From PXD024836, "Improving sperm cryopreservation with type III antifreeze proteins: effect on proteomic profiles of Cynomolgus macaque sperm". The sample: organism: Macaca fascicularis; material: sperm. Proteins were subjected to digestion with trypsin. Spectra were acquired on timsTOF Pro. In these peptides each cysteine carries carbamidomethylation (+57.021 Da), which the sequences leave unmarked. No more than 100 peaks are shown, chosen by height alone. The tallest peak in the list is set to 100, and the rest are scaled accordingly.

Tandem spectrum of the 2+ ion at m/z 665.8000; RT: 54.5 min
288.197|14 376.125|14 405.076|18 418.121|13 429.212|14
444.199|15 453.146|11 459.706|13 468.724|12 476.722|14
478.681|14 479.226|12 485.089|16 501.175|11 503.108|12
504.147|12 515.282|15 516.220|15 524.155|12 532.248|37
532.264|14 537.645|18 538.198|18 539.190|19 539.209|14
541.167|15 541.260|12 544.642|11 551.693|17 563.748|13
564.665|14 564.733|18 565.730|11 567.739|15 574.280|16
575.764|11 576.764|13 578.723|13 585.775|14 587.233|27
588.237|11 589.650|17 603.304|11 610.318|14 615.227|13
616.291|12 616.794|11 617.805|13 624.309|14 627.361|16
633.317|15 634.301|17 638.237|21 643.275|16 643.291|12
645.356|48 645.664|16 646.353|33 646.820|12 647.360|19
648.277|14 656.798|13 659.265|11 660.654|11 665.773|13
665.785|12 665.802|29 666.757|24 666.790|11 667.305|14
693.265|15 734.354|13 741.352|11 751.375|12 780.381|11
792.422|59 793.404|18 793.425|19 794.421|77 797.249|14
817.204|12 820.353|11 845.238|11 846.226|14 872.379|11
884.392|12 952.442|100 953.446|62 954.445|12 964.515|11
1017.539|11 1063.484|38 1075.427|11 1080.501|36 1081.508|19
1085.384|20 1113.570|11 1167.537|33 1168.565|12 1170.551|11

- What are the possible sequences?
  YSQCFDELIR - 0.99

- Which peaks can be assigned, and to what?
  * 952.44 = y7
* 953.45 = y7 isotope
* 792.42 = y6
* 645.36 = y5
* 1063.48 = y8-NH3
* 532.25 = y8-NH3(2+)
* 1080.50 = y8
* 1167.54 = y9
* 665.80 = precursor(2+)
* 793.43 = y6 isotope
* 1081.51 = y8 isotope
* 539.19 = b4
* 288.20 = y2
* 476.72 = y7(2+)
* 376.13 = int. SQC
* 656.80 = precursor-H2O(2+)
* 954.45 = y7 2nd isotope
* 575.76 = y9-NH3(2+)